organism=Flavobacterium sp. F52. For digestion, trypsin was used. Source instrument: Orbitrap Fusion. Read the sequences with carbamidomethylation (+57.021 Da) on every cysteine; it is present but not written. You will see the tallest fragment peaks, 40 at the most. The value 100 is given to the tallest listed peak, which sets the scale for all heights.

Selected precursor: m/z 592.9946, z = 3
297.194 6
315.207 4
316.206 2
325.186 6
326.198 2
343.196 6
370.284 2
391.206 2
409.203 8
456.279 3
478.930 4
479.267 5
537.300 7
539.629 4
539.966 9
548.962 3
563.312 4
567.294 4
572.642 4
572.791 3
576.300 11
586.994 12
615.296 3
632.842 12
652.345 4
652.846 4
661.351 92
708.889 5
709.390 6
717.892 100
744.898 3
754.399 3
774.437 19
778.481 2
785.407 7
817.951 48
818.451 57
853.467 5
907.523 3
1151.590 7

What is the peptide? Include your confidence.
  AASIIGIDEEKIKFDK [99%]

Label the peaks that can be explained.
{"b4-H2O": 325.186, "b4": 343.196, "y3": 409.203, "b5": 456.279, "y4": 537.300, "y9-H2O²⁺": 567.294, "y9²⁺": 576.300, "precursor-H2O³⁺": 586.994, "y10²⁺": 632.842, "y11-H2O²⁺": 652.345, "y11-NH3²⁺": 652.846, "y11²⁺": 661.351, "y12-H2O²⁺": 708.889, "y12-NH3²⁺": 709.390, "y12²⁺": 717.892, "y13²⁺": 774.437, "y6": 778.481, "y14²⁺": 817.951, "y14²⁺ 13C": 818.451, "y15²⁺": 853.467, "y7": 907.523, "y9": 1151.590}

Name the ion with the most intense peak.
The ion observed at m/z 717.892 is y12²⁺. It represents the last 12 residues (IGIDEEKIKFDK), charge 2+.